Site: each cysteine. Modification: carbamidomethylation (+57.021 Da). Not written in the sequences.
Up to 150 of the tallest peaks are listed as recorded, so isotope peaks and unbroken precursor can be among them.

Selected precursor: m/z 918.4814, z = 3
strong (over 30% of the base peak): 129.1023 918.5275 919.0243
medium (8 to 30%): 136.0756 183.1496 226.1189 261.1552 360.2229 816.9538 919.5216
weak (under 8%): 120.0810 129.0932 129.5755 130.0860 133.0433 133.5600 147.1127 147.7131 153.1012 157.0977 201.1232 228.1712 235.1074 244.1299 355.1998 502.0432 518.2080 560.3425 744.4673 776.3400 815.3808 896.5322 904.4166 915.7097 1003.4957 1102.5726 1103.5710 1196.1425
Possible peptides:
1) KVVGCSCLVVKDFGEETTALSIVNK: good
Modified residues: only the fixed ones
Chemical formula: C119H201N31O39S2
Calculated mass: 2752.4139 Da
Error: +3.1 ppm
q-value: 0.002
Peak assignments: 147.1127 y1+ | 261.1552 y2+ | 360.2229 y3+ | 560.3425 y5+ | 744.4673 y7+ | 228.1712 b2+ | 1003.4957 b9+ | 1102.5726 b10+ | 129.1023 y1-H2O+ | 130.0860 y1-NH3+ | 244.1299 y2-NH3+ | 120.0810 F immonium | 133.0433 C(cam) immonium | 1103.5710 b10+ isotope

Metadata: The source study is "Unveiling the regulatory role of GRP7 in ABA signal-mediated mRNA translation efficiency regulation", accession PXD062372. The sample material stems from Arabidopsis thaliana. Digest: trypsin. Fragmentation method: HCD.